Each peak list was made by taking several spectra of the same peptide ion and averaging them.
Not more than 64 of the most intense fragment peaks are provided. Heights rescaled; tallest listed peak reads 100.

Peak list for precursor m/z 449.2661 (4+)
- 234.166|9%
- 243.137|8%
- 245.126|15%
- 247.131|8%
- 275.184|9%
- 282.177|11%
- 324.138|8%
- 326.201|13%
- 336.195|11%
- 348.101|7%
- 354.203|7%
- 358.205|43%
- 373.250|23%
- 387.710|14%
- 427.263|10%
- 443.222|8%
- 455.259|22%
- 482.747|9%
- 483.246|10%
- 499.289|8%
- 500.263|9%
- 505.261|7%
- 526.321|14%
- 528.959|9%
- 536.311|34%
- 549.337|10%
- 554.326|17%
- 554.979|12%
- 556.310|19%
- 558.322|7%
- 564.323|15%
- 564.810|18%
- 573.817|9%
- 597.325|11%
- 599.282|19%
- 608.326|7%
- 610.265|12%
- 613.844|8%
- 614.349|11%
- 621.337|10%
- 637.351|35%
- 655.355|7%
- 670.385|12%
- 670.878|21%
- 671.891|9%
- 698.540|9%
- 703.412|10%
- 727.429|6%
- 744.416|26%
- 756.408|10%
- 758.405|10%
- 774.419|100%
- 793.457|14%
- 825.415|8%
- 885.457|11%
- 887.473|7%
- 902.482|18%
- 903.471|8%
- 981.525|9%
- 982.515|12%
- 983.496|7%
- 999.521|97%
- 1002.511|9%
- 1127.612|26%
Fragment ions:
ion	m/z
y3 +VVR	373.250
y4 +Y	536.311
y5 +T	637.351
y6 +H	774.419
y6++	387.710
y8 +PQ	999.521
y8++	500.263
y9 +K	1127.612
y10++ +V	613.844
y11++ +L	670.385
b4	455.259
y6-H2O	756.408
y7-NH3++	443.222
a4	427.263
int(PF)	245.126
int(KPQ)	354.203
int(PFL)	358.205
int(PPFLV)	554.326
y10++ isotope	614.349
Candidates:
  LPPFLVKPQHTYVVR, high
PTMs: none | Formula: C87H136N22O19 | Monoisotopic mass: 1793.0352 Da | Matched intensity: 51% | Residues whose order the peaks leave open: L1-F4, P8-Q9, V13-R15

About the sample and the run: The origin of the sample is Zea mays. The fragmentation method was CID.